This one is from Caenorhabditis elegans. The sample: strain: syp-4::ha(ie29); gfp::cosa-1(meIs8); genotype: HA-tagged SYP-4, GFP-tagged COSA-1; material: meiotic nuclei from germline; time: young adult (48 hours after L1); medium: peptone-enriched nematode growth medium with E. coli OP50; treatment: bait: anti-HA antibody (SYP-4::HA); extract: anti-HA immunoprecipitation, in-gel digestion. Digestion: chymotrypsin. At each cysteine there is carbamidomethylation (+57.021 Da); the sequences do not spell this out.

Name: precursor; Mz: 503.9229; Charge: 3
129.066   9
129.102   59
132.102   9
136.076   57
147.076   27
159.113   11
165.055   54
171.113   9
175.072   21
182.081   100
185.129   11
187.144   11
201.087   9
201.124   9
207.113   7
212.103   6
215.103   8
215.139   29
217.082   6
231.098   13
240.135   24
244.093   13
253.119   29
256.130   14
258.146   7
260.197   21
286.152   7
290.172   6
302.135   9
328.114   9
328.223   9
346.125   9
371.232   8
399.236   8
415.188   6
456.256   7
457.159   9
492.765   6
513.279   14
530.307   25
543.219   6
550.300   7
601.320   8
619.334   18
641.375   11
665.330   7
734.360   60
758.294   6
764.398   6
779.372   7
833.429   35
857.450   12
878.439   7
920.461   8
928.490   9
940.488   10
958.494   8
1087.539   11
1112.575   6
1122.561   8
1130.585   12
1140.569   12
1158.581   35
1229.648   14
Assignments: 136.08 [Y immonium]; 182.08 [y1]; 253.12 [y2]; 286.15 [b2]; 302.14 [int TEA]; 399.24 [b3]; 456.26 [b4]; 513.28 [b5]; 641.38 [b6]; 857.45 [b8]; 940.49 [b9-H2O]; 958.49 [b9]; 1087.54 [b10]; 1130.59 [a11]; 1140.57 [b11-H2O]; 1158.58 [b11]
Best candidate: REIGGKSETEAVAY
Est. probability: 99%
Other contenders: -
Modified residues: none; Precursor error: -0.1 ppm; Intensity explained: 33%; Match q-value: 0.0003; From protein: NADPH--cytochrome P450 reductase (emb-8, Q09590); Residues: 633-646; Organism: Caenorhabditis elegans; Measured neutral mass: 1508.747 Da